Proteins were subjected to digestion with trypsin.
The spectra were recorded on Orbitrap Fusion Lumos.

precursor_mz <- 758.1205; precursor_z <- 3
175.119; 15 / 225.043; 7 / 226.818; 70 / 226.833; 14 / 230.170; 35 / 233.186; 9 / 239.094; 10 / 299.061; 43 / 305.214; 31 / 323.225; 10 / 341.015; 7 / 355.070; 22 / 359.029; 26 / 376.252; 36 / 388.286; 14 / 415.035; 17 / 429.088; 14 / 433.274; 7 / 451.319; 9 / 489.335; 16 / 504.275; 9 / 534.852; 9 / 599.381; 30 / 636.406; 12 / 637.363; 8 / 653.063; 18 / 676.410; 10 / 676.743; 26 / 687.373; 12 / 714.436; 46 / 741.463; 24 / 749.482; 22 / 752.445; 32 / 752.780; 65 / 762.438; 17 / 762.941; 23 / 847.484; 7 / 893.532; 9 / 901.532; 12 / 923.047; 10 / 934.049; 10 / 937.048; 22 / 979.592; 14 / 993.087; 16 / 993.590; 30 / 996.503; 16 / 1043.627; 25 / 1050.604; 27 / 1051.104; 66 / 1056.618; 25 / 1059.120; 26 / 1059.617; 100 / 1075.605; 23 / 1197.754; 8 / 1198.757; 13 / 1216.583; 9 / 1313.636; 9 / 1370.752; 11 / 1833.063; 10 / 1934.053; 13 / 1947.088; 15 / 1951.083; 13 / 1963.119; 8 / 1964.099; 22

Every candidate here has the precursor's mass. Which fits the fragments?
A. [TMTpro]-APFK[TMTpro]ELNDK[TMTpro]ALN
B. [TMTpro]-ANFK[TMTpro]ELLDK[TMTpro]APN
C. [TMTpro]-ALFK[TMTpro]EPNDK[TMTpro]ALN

Pick C, [TMTpro]-ALFK[TMTpro]EPNDK[TMTpro]ALN. Matches among the b and y ions: 3 for A, 2 for B and 9 for C.

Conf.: 0.99
Peak labels:
mz,ion
305.214,whole tag
376.252,b1
489.335,b2
534.852,b4^2
599.381,b5^2
636.406,b3
749.482,y4
752.445,precursor-17^3
752.780,precursor-17^3+i
762.438,b8^2
762.941,b8^2+i
847.484,y5-17
1075.605,y7
1197.754,b5